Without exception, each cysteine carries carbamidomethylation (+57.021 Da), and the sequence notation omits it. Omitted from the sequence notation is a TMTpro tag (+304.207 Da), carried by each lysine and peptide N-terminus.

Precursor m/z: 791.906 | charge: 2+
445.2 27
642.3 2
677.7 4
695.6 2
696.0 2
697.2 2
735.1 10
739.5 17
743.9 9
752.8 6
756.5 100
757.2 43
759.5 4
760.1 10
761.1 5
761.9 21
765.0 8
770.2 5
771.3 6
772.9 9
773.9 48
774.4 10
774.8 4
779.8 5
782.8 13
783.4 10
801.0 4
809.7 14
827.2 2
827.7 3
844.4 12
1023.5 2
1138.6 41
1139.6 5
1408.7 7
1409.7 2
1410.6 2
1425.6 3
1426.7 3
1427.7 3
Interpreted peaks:
445.2 → y4+
739.5 → b3+
782.8 → prec-H2O++
844.4 → y7+
1023.5 → b5+
1138.6 → b6+
1139.6 → b6+ isotope
1408.7 → b9+
1409.7 → b9+ isotope
Proposed sequence: YRDFHDAAQR
Reliability: firm
PTMs: only the fixed ones
Calculated monoisotopic mass: 1581.7973 Da
Share of listed intensity explained: 26%
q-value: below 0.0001
Order taken from the database: Y1-D3, F4-H5, A7-Q9

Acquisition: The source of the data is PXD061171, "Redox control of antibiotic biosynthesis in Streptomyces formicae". Biological source: Streptomyces formicae. Recorded for this sample: material: whole-cell biomass; medium: SFM agar; time: 5 days growth. Cleaved with trypsin. Which instrument and fragmentation? Orbitrap Eclipse and CID. MS2 resolution: low (0.5 m/z tolerance).